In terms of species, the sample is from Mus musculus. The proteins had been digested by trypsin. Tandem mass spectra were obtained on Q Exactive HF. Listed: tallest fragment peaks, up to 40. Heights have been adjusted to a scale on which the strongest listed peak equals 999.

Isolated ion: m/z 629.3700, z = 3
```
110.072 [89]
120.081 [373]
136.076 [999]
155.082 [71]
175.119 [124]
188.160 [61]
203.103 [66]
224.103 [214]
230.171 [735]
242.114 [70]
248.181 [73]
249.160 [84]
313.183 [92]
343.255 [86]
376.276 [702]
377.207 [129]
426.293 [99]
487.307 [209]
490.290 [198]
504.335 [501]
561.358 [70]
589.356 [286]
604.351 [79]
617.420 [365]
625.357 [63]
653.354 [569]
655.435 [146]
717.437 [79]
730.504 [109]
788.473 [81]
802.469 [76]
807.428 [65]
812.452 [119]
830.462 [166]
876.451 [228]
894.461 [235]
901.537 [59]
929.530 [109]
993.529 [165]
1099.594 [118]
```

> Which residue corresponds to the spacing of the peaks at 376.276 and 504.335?
That is a gap of 128.059, so it matches glutamine (Q) (residue mass 128.059).

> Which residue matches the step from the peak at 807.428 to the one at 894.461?
A difference of 87.033 is observed; it matches serine (S), residue mass 87.032.

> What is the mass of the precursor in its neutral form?
1885.088 Da, which is the difference m/z − 1.00728 multiplied by 3.

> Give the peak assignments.
376.276 = y1 | 504.335 = y2 | 617.420 = y3 | 730.504 = y4 | 377.207 = b1 | 490.290 = b2 | 653.354 = b3 | 807.428 = b5 | 894.461 = b6 | 993.529 = b7 | 487.307 = y2-NH3 | 426.293 = b2-CH4SO | 589.356 = b3-CH4SO | 830.462 = b6-CH4SO | 876.451 = b6-H2O | 929.530 = b7-CH4SO | 625.357 = a3 | 155.082 = internal PG | 224.103 = internal PGS-H2O | 242.114 = internal PGS | 136.076 = Y immonium | 230.171 = cleaved tag

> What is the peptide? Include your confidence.
[+229.1629]-M[+15.9949]LYPGSVYLLQK[+229.1629]
Posterior probability: 99%

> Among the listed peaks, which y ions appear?
y1, y2, y3 and y4.